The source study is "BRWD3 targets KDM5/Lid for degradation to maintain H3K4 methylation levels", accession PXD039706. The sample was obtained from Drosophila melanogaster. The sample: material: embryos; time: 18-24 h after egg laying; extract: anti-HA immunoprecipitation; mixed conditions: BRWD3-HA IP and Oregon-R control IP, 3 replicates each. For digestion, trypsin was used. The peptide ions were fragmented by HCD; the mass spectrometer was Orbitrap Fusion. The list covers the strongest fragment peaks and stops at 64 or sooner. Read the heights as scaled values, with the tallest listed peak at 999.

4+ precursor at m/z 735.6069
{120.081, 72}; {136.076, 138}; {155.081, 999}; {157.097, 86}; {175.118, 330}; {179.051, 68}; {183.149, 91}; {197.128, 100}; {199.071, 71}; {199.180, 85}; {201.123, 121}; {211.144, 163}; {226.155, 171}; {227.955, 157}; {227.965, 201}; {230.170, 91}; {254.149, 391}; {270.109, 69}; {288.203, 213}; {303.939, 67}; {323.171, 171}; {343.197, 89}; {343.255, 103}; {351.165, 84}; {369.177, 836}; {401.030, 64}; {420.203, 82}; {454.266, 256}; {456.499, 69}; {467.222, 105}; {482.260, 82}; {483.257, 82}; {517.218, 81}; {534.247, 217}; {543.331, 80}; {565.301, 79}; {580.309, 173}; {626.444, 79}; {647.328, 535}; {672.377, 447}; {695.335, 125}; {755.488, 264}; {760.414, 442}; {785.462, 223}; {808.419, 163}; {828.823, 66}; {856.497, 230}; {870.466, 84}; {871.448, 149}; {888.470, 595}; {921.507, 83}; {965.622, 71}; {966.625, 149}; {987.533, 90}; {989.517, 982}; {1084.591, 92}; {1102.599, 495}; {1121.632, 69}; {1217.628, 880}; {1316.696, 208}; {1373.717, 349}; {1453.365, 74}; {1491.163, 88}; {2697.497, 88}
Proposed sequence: (tmt)-LAEELAMSEEDDAQEQLIDIYER
Certainty: 99%
Could also be: -
Molecular formula: C122[13C]4H200N29[15N]O48S | Mass error: +1.0 ppm | Share of listed intensity explained: 18% | Taxon: Drosophila melanogaster
Peak labels:
136.076 imm Y
175.118 y1
230.170 whole tag
343.255 b1
467.222 y3
543.331 b3
580.309 y4
672.377 b4
695.335 y5
785.462 b5
808.419 y6
856.497 b6
921.507 y7
987.533 b7